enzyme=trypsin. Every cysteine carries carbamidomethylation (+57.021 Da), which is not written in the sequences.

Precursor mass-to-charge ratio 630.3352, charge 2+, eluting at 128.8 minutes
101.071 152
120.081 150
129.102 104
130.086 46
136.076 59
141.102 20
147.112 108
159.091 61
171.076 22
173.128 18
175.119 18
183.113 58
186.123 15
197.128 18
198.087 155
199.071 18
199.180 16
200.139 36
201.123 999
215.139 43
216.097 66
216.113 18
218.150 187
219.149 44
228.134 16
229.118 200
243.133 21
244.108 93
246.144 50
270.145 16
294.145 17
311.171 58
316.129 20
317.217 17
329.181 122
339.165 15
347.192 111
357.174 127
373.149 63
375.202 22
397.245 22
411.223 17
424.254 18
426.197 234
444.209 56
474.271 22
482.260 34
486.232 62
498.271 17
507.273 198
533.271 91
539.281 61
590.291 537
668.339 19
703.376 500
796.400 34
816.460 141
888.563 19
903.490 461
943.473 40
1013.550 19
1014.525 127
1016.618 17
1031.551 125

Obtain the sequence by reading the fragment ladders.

For precursor m/z 630.3352 and charge 2+: neutral mass 1258.656 Da.

y ladder (C-terminus first), start = water + proton (19.018):
y1 147.112: +128.094 = K
y2 218.150: +71.038 = A
y3 347.192: +129.042 = E
y4 533.271: +186.079 = W
y5 590.291: +57.020 = G
y6 703.376: +113.085 = L/I
y7 816.460: +113.084 = L/I
y8 903.490: +87.030 = S
y9 1031.551: +128.061 = Q
From the last y ion to the whole peptide (MH+): 228.11 = a gap consistent with D + L/I, or E + V, or M + P

We read the b series from the N-terminus, starting from a proton (1.007):
b2 229.118: +228.111 = a gap consistent with D + L/I, or E + V, or M + P
b3 357.174: +128.056 = Q
b4 444.209: +87.035 = S

Combined: [gap 228.111]QSLLGWEAK. These steps give only the mass of each gap. Each L may be isoleucine.

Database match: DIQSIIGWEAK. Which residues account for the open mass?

228.111 = DI (calculated 228.111)
Calculated mass 1258.656 Da; observed 1258.656 Da.

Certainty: near certain, 99%
Peak assignments:
101.071 Q immonium
129.102 y1-H2O
130.086 y1-NH3
147.112 y1
159.091 W immonium
198.087 int. QS-H2O
200.139 y2-H2O
201.123 a2
216.097 int. QS
216.113 int. GW-CO
218.150 y2
229.118 b2
244.108 int. GW
316.129 int. WE
329.181 a3
339.165 b3-H2O
347.192 y3
357.174 b3
373.149 int. GWE
426.197 b4-H2O
444.209 b4
486.232 int. IGWE
507.273 y9-H2O++
533.271 y4
539.281 b5-H2O
590.291 y5
703.376 y6
816.460 y7
903.490 y8
1014.525 y9-NH3
1031.551 y9